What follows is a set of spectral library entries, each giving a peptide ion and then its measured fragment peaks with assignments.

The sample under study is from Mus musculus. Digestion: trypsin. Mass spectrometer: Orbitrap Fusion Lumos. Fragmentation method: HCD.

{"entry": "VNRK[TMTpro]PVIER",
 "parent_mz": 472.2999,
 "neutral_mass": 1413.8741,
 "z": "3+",
 "ms2": [[110.071, 3], [112.087, 2, "imm. R-NH3"], [116.071, 1], [158.092, 2, "y1-NH3"], [175.119, 17, "y1"], [178.254, 2], [178.263, 11], [220.926, 1], [230.170, 5], [232.177, 2], [269.125, 2], [294.909, 2], [305.215, 6, "intact tag"], [322.241, 100], [323.225, 4], [370.220, 3, "b3"], [388.288, 3], [401.765, 2, "b4 2+"], [454.211, 9], [485.828, 2], [499.826, 3, "b6 2+"], [523.337, 2, "y6 2+"], [613.367, 11, "y5"], [619.367, 3], [619.866, 3], [620.885, 2, "b8 2+"], [621.875, 2], [622.371, 3], [627.877, 11], [628.378, 13], [630.884, 8], [642.877, 4], [649.897, 2, "y8-NH3 2+"], [783.381, 2], [784.375, 1], [786.395, 5], [787.396, 6], [1081.632, 2], [1086.663, 1], [1104.660, 1]]}
Reliability: 0.98

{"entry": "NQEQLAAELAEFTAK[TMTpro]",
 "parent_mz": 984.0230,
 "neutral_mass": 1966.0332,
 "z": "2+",
 "ms2": [[120.081, 18, "imm. F"], [178.260, 70], [217.134, 17], [226.082, 34, "b2-NH3"], [230.170, 30], [240.098, 13, "QE-H2O internal"], [241.082, 12], [243.109, 79, "b2"], [256.093, 14], [258.108, 20, "QE internal"], [305.215, 24, "intact tag"], [323.225, 52], [353.182, 16], [355.124, 23, "b3-NH3"], [369.140, 15], [372.151, 54, "b3"], [386.168, 13, "QEQ internal"], [388.288, 16], [389.179, 10], [451.320, 100, "y1"], [465.174, 17], [466.158, 18], [483.185, 26, "b4-NH3"], [500.210, 40, "b4"], [505.295, 13], [522.358, 89, "y2"], [596.268, 15, "b5-NH3"], [604.364, 10], [613.294, 20, "b5"], [623.406, 75, "y3"], [635.444, 12], [667.305, 10, "b6-NH3"], [684.333, 13, "b6"], [770.473, 68, "y4"], [899.517, 46, "y5"], [970.553, 72, "y6"], [1083.639, 52, "y7"], [1212.683, 25, "y8"], [1283.720, 33, "y9"], [1354.751, 26, "y10"]]}
Reliability: 0.99

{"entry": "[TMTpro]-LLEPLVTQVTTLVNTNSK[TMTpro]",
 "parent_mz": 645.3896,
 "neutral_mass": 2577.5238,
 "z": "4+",
 "ms2": [[120.081, 16], [183.149, 7, "PL-CO internal"], [201.123, 5, "VT internal"], [211.144, 7, "PL internal"], [216.098, 5, "NT internal"], [230.114, 14, "TQ internal"], [230.170, 5], [284.161, 6], [298.176, 9], [305.214, 5, "intact tag"], [329.182, 6, "VTQ internal"], [330.716, 6], [379.243, 19], [415.256, 5, "VTTL internal"], [418.299, 16, "b1"], [435.785, 8], [451.320, 27, "y1"], [485.319, 12], [526.837, 6], [531.383, 20, "b2"], [535.842, 8], [538.352, 43, "y2"], [629.369, 7], [629.870, 8], [635.368, 7, "y3-NH3"], [651.441, 6], [652.394, 17, "y3"], [659.422, 6], [660.426, 100, "b3"], [682.324, 11], [753.443, 9, "y4"], [829.392, 6], [842.571, 5, "a5"], [849.474, 8, "y5-H2O"], [850.462, 14, "y5-NH3"], [867.485, 16, "y5"], [870.562, 44, "b5"], [949.526, 5, "y6-NH3"], [966.554, 7, "y6"], [969.630, 13, "b6"]]}
Reliability: 0.98

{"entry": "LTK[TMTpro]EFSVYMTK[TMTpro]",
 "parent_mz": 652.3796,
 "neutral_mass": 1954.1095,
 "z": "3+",
 "ms2": [[110.071, 12], [120.081, 39, "imm. F"], [136.076, 33, "imm. Y"], [159.113, 7], [178.261, 16], [184.074, 8], [187.144, 8, "a2"], [215.139, 8, "b2"], [219.113, 8], [230.171, 21], [249.124, 9], [267.117, 13], [305.215, 34, "intact tag"], [315.219, 8, "b3-H2O 2+"], [316.167, 8], [323.225, 14], [346.141, 8], [388.288, 55], [405.314, 8], [448.285, 8], [451.321, 78, "y1"], [516.347, 21], [534.358, 22, "y2-H2O"], [552.369, 100, "y2"], [562.353, 29, "K[TMTpro]E internal"], [647.444, 11, "b3"], [663.402, 27, "TK[TMTpro]E internal"], [683.409, 74, "y3"], [709.421, 8, "K[TMTpro]EF internal"], [776.487, 23, "b4"], [778.444, 8], [810.466, 8, "TK[TMTpro]EF internal"], [817.154, 9], [828.462, 7, "y4-H2O"], [846.473, 63, "y4"], [923.556, 7, "b5"], [945.540, 11, "y5"], [1010.585, 9, "b6"], [1032.573, 18, "y6"], [1146.661, 8]]}
Reliability: 0.99

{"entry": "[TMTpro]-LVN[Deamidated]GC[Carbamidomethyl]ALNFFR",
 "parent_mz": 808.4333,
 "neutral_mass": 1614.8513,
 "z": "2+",
 "ms2": [[120.081, 10, "imm. F"], [175.119, 19, "y1"], [178.256, 6], [230.171, 9], [305.215, 12, "intact tag"], [323.225, 5], [390.304, 14, "a1"], [418.299, 29, "b1"], [517.368, 11, "b2"], [566.271, 5, "y4-NH3"], [593.337, 8], [615.849, 16], [632.395, 12, "b3"], [633.323, 5], [644.360, 15], [685.878, 10], [699.874, 6], [708.881, 7], [747.911, 6], [755.416, 8], [756.915, 100], [769.413, 40], [777.926, 19], [786.932, 69], [799.936, 6], [920.484, 5, "b6"], [921.490, 5, "b6 iso1"], [983.500, 5], [984.473, 59, "y8"], [985.476, 100], [1099.501, 16, "y9"], [1100.503, 36], [1199.572, 13], [1439.705, 6], [1444.724, 6], [1456.729, 30], [1458.738, 16], [1460.745, 11], [1461.747, 15], [1578.934, 10]]}
Reliability: 0.99